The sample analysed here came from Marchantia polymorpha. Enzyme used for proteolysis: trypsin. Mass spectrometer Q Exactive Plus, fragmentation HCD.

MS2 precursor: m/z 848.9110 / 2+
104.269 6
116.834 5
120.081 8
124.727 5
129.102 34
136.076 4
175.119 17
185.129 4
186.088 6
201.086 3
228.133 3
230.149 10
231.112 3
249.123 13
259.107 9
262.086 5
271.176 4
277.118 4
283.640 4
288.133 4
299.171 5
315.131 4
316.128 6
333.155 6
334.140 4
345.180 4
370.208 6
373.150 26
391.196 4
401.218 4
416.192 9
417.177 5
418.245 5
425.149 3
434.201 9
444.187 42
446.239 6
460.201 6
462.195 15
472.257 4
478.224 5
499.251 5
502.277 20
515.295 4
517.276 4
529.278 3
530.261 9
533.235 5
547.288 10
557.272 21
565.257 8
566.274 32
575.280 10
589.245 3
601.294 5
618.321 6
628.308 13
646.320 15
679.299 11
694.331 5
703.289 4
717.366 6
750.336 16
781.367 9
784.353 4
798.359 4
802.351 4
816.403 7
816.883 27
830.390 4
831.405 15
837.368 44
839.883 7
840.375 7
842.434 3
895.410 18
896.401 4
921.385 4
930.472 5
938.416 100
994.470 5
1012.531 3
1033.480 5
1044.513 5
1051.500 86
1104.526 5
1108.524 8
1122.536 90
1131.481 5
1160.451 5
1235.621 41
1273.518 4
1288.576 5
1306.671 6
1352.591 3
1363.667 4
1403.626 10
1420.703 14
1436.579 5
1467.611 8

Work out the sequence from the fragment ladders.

Charge 2+ and m/z 848.9110 put the neutral mass of the precursor at 1695.807 Da.

y ions: C-terminus first, starting mass water plus a proton (19.018):
y1 175.119: +156.101 = R
y3 391.196: +216.077 = a gap that fits D + T, or E + S (order open)
y4 478.224: +87.028 = S
y5 565.257: +87.033 = S
y6 679.299: +114.042 = N
y7 750.336: +71.037 = A
y8 837.368: +87.032 = S
y9 938.416: +101.048 = T
y10 1051.500: +113.084 = L/I
y11 1122.536: +71.036 = A
y12 1235.621: +113.085 = L/I
y13 1306.671: +71.050 = A
y? 1420.703: +114.032 = perhaps N, or G + G
Last y ion to whole peptide (MH+): 276.11 = a gap that fits E + F (order open)

Stepping through the b ions from the N-terminus, beginning from a proton (1.007):
b2 277.118: +276.111 = a gap that fits E + F (order open)
b3 334.140: +57.022 = G
b? 462.195: +128.055 = a gap that fits Q, or A + G (order open)
b? 575.280: +113.085 = L/I
b? 646.320: +71.040 = A

The complement of y 1306.671 lies 57.01 from b 334.140: G

What the steps support is <276.111>GGALALTSANSS<216.077>R; they leave the rest open. L is written for L/I.

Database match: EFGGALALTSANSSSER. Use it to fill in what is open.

The gap of 276.111 is EF, calculated 276.111.
The gap of 216.077 is SE, calculated 216.075.
The whole peptide comes to 1695.806 Da, against 1695.807 measured.

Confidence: 99%
Peak identities:
m/z 120.081: immonium F
m/z 175.119: y1
m/z 185.129: internal AL
m/z 186.088: internal AN
m/z 249.123: a2
m/z 259.107: b2-H2O
m/z 277.118: b2
m/z 299.171: internal GGAL
m/z 316.128: b3-H2O
m/z 333.155: internal FGGA
m/z 334.140: b3
m/z 373.150: b4-H2O
m/z 391.196: y3
m/z 434.201: a5
m/z 444.187: b5-H2O
m/z 462.195: b5
m/z 478.224: y4
m/z 547.288: a6
m/z 557.272: b6-H2O
m/z 565.257: y5
m/z 575.280: b6
m/z 618.321: y12 2+
m/z 628.308: b7-H2O
m/z 646.320: b7
m/z 679.299: y6
m/z 750.336: y7
m/z 837.368: y8
m/z 842.434: b9-H2O
m/z 921.385: y9-NH3
m/z 938.416: y9
m/z 1033.480: y10-H2O
m/z 1051.500: y10
m/z 1104.526: y11-H2O
m/z 1122.536: y11
m/z 1235.621: y12
m/z 1306.671: y13
m/z 1363.667: y14
m/z 1420.703: y15